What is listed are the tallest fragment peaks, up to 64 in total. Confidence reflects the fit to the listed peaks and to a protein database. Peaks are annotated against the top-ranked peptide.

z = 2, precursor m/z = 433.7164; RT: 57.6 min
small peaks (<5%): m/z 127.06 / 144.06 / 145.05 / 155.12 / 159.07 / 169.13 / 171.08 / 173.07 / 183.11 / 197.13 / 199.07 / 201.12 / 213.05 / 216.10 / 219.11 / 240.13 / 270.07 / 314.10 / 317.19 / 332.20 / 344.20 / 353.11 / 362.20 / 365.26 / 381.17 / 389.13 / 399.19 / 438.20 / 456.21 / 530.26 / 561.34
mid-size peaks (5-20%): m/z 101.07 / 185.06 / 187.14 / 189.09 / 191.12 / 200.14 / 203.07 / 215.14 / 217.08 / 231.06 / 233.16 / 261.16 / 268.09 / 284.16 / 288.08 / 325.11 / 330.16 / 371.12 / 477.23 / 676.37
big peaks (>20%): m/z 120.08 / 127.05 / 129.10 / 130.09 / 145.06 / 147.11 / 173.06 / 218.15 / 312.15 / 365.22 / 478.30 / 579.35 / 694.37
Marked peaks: {"Imm-F": 120.08, "y(1)-H2O": 129.10, "y(1)-NH3": 130.09, "a(2)": 145.06, "y(1)": 147.11, "b(2)": 173.06, "internal TL-CO": 187.14, "internal DT-CO": 189.09, "internal FA-CO": 191.12, "internal TL-H2O": 197.13, "internal DT-H2O": 199.07, "y(2)-H2O": 200.14, "y(2)-NH3": 201.12, "internal DD-CO": 203.07, "internal TL": 215.14, "internal DT": 217.08, "y(2)": 218.15, "internal FA": 219.11, "internal DD": 231.06, "internal LF-CO": 233.16, "internal LF": 261.16, "b(3)-H2O": 270.07, "b(3)": 288.08, "internal DTL-H2O": 312.15, "internal DTL": 330.16, "internal LFA": 332.20, "internal TLF-H2O": 344.20, "internal TLF": 362.20, "y(3)": 365.22, "b(4)-H2O": 371.12, "b(4)": 389.13, "internal DTLF": 477.23, "y(4)": 478.30, "y(5)-H2O": 561.34, "y(5)": 579.35, "y(6)-H2O": 676.37, "y(6)": 694.37}
Possible sequences:
  GDDTLFAK: 99%
Molecular formula: C38H59N9O14; Intensity explained: 75%; Protein: Large ribosomal subunit protein bL27 (rpmA, P05657); Position in protein: 63-70; Taxon: Bacillus subtilis; Neutral mass: 865.418 Da

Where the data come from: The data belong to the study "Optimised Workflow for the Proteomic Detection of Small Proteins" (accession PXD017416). The sample was taken from Bacillus subtilis subsp. subtilis str. 168. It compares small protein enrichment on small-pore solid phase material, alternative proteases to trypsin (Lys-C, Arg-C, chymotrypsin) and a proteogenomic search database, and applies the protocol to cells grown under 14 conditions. Experimental condition: strain: 168 trp+; material: cells (intracellular proteins); extract: Lys-C digest; method: Q Exactive, HCD. Protein digestion was performed with trypsin. Peptides were fragmented with HCD.